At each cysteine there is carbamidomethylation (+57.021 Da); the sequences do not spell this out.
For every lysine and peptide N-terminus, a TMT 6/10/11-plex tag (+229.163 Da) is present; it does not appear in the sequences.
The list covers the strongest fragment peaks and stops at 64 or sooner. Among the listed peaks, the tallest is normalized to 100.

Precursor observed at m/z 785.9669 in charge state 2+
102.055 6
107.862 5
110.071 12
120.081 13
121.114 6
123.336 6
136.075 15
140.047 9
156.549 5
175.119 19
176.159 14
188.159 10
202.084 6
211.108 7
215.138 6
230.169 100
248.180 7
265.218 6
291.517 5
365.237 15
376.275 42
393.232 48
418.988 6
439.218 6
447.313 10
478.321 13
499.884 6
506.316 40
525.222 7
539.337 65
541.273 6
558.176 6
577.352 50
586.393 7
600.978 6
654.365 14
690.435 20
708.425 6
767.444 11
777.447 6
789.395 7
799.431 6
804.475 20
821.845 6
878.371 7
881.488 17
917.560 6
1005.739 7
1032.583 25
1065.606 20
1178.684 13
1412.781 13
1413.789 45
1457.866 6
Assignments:
| m/z | ion |
|---|---|
| 376.275 | y1 |
| 539.337 | y2 |
| 654.365 | y3 |
| 767.444 | y4 |
| 881.488 | y5 |
| 1065.606 | y7 |
| 1178.684 | y8 |
| 393.232 | b1 |
| 506.316 | b2 |
| 577.352 | b3 |
| 690.435 | b4 |
| 804.475 | b5 |
| 917.560 | b6 |
| 1032.583 | b7 |
| 365.237 | a1 |
| 478.321 | a2 |
| 777.447 | parent-NH3²⁺ |
| 136.075 | Y immonium |
| 230.169 | intact tag |
Proposed peptides: {"YIALNLDYK": 0.99}
Molecular formula: C69[13C]8H121N13[15N]2O19
Calculated mass: 1569.9172 Da
Error: +1.3 ppm
Matched intensity: 64%
Backbone bonds with an ion: 8 of 8
Protein's organism: Nematostella vectensis
Observed mass: 1569.919 Da
Residues the ladder does not order: none

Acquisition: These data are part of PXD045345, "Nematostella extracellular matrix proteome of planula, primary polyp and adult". Sample from Nematostella vectensis. Mesoglea decellularized with N-lauryl-sarcosinate and water washes; proteins solubilized in 1 M DTT at 90 °C, TCA precipitated, SP3 trypsin digestion, TMT10plex labelling pooled as TMT9plex, offline high pH RP fractionation, LC-MS/MS on Q Exactive. The sample was digested using trypsin. Mass spectrometer used: Q Exactive.